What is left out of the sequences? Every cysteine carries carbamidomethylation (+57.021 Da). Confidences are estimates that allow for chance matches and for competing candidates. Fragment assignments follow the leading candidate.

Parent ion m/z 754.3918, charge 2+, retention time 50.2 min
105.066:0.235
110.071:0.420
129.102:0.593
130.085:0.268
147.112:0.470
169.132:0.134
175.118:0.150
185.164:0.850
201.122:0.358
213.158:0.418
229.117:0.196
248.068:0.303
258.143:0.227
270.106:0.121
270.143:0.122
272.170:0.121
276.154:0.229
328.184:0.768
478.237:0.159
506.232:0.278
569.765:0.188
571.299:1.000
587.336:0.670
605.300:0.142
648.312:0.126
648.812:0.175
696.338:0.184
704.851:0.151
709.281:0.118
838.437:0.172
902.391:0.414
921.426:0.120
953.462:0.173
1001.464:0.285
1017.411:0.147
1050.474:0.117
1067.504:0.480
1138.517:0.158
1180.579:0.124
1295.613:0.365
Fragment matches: 147.112 y(1) +K, 276.154 y(2) +E, 587.336 y(5) +PTL, 838.437 y(7) +NH, 953.462 y(8) +D, 1067.504 y(9) +N, 1180.579 y(10) +I, 1295.613 y(11) +D, 648.312 y(11)^2+, 704.851 y(12)^2+ +L, 213.158 b(2) +VL, 328.184 b(3) +D, 129.102 y(1)-18, 130.085 y(1)-17, 258.143 y(2)-18, 1050.474 y(9)-17, 696.338 y(12)-17^2+, 1001.464 b(9)-17, 185.164 a(2), 201.122 internal-LD-28, 229.117 internal-LD, 110.071 imm(H), 648.812 y(11)^2+ M+1
First choice: VLDINDNHPTLEK, probability 0.99
Chemical formula: C65H106N18O23
Monoisotopic mass: 1506.7678 Da
Precursor error: +0.8 ppm
Cleavages seen: 9 of 12
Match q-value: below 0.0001
Protein match: Uncharacterized LOC115591284 (LOC115591284, A0A671UTC1)
Location: 247-259
Species: Sparus aurata
Precursor neutral mass: 1506.769 Da
Stretches of unproven order: N7-H8, P9-L11

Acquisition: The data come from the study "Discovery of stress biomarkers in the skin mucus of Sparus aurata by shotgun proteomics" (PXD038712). The sample was taken from Sparus aurata. Sample details: material: skin mucus; treatment: hypoxia. Enzymatic digestion was performed using trypsin. For these measurements the instrument was Q Exactive.